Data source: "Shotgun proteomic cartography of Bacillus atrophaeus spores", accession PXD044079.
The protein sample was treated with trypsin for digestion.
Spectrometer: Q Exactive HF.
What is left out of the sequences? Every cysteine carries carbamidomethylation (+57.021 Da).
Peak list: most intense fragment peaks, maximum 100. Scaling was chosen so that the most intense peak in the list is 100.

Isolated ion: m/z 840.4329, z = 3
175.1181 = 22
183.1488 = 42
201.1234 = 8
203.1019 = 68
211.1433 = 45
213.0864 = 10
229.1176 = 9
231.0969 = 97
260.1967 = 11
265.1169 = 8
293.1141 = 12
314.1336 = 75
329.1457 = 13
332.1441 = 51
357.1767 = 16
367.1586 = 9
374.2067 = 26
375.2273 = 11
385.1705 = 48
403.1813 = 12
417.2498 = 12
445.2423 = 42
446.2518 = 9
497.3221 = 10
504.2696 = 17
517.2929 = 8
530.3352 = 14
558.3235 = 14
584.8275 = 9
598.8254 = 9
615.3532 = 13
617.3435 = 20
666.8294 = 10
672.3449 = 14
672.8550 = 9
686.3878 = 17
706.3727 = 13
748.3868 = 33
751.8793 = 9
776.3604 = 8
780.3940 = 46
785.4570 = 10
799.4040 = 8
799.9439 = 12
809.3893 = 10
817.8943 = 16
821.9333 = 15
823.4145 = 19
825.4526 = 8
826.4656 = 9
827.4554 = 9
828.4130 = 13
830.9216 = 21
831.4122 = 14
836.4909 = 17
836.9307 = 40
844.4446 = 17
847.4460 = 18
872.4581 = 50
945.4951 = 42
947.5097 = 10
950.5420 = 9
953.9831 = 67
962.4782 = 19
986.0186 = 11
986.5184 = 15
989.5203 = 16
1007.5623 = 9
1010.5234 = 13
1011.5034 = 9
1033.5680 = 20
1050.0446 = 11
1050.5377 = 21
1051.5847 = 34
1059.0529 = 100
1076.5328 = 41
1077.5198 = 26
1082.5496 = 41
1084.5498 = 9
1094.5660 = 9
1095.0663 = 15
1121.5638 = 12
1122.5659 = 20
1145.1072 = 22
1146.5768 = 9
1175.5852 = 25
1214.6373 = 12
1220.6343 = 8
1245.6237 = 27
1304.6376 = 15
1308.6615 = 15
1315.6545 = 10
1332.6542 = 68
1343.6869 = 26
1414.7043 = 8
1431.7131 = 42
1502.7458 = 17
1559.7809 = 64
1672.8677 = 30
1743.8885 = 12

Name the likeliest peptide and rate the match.
TETAPLYALGAVSYHTELLRGEQ, probability 99%

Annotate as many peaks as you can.
183.1488: int PL-CO; 203.1019: a2; 211.1433: int PL; 213.0864: b2-H2O; 231.0969: b2; 314.1336: b3-H2O; 332.1441: b3; 374.2067: int PLY; 385.1705: b4-H2O; 403.1813: b4; 445.2423: int APLY; 558.3235: int PLYAL; 666.8294: y11^2+; 751.8793: y13^2+; 780.3940: y14^2+; 828.4130: y15-NH3^2+; 836.9307: y15^2+; 844.4446: y7; 872.4581: y16^2+; 945.4951: y8; 953.9831: y17^2+; 1010.5234: y18^2+; 1050.0446: y19-H2O^2+; 1050.5377: y19-NH3^2+; 1059.0529: y19^2+; 1082.5496: y9; 1094.5660: y20^2+; 1095.0663: y20^2+ iso1; 1122.5659: b21^2+; 1145.1072: y21^2+; 1245.6237: y10; 1332.6542: y11; 1414.7043: y12-NH3; 1431.7131: y12; 1502.7458: y13; 1559.7809: y14; 1672.8677: y15; 1743.8885: y16